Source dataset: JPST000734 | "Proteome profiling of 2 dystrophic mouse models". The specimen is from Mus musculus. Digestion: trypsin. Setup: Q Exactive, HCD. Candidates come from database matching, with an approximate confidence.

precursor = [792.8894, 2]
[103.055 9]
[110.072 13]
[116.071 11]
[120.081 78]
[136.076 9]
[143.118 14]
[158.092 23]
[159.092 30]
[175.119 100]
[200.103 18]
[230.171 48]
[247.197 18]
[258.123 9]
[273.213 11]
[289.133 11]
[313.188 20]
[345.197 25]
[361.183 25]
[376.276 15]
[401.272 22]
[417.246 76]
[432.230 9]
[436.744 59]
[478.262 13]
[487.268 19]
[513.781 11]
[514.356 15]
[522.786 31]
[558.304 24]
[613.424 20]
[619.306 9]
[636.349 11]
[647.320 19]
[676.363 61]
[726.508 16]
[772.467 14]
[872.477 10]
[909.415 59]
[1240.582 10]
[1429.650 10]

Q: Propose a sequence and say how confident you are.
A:
1) [TMT6plex]-N[Deamidated]SSQFDWALMR (0.99)

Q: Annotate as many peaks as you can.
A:
- F immonium, 120.081
- y1-NH3, 158.092
- W immonium, 159.092
- y1, 175.119
- intact tag, 230.171
- internal-WA, 258.123
- y2-NH3, 289.133
- b1, 345.197
- b2, 432.230
- b4, 647.320
- y5, 676.363
- b6, 909.415
- y10, 1240.582

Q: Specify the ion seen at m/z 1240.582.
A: m/z: 1240.582 | Ion: y10 | Description: the last 10 residues (SSQFDWALMR), charge 1+

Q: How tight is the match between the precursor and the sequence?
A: The deviation from the calculated m/z of 792.8875 is +2.4 ppm.